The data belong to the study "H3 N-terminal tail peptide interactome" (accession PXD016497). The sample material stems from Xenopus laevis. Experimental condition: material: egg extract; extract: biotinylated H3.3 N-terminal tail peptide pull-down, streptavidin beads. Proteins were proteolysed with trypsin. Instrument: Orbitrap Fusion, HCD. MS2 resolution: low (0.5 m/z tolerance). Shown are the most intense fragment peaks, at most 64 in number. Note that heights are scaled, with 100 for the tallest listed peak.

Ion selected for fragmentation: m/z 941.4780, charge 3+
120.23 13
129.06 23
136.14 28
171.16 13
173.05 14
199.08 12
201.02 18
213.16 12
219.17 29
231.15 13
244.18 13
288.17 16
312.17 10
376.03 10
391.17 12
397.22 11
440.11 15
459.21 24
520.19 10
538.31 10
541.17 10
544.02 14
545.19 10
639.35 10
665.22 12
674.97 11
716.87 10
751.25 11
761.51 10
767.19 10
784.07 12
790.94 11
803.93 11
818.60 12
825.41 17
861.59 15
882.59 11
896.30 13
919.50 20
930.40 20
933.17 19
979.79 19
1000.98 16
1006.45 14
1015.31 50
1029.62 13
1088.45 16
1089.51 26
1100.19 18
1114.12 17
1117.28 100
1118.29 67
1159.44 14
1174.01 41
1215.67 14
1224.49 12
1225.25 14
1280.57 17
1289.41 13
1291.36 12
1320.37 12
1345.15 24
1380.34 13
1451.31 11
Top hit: DMETIGFAVYEVPREFLGQSGVHLK (90%)
Modifications: none; Calculated monoisotopic mass: 2821.4109 Da; Matched intensity: 38%; Bonds covered: 10 of 24; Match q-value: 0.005; Neutral mass: 2821.412 Da
Fragment matches:
y3+ 397.22
y8+ 825.41
y14++ 784.07
y16++ 930.40
y17++ 979.79
y18++ 1015.31
y19++ 1088.45
y20++ 1117.28
y21++ 1174.01
y22++ 1224.49
b3+ 376.03
y1-H2O+ 129.06
b4-H2O+ 459.21
a2+ 219.17
imm. F 120.23
imm. Y 136.14